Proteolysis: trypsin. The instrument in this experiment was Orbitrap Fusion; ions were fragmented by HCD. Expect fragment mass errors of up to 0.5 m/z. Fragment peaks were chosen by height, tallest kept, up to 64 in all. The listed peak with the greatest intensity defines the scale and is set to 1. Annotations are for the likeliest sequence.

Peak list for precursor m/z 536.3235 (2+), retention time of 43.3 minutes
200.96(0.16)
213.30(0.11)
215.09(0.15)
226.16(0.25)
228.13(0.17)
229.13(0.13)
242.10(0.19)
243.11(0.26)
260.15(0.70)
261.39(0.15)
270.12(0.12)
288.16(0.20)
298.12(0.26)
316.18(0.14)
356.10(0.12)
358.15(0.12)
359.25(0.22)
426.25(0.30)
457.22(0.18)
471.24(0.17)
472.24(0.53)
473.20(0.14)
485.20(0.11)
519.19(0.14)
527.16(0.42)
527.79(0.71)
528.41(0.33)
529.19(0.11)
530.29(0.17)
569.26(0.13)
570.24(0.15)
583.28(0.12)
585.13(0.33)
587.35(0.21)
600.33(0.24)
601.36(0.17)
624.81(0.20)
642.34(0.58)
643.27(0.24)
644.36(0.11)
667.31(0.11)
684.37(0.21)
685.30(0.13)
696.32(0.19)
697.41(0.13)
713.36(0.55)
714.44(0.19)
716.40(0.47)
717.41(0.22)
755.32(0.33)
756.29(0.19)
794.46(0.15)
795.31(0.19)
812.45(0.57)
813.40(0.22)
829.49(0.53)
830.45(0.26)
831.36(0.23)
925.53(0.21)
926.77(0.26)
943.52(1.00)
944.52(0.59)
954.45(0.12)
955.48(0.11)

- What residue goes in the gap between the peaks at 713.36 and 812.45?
  The step is 99.09; valine (V) has residue mass 99.07 and matches it.

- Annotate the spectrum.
  y2 +LK = 260.15; y3 +V = 359.25; y4 +I = 472.24; y5 +D = 587.35; y6 +E = 716.40; y7 +I = 829.49; y8 +N = 943.52; b2 +KN = 243.11; b3 +I = 356.10; b4 +E = 485.20; b5 +D = 600.33; b6 +I = 713.36; b7 +V = 812.45; b8 +L = 925.53; b2-17 = 226.16; b5-17 = 583.28; b6-17 = 696.32; b7-18 = 794.46; a2 = 215.09; precursor-18^2 = 527.16; y4 isotope = 473.20; b6 isotope = 714.44; y6 isotope = 717.41; b7 isotope = 813.40; y7 isotope = 830.45; y8 isotope = 944.52

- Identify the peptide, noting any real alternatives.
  {"KNIEDIVLK": "firm"}

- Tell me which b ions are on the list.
  b2, b3, b4, b5, b6, b7 and b8.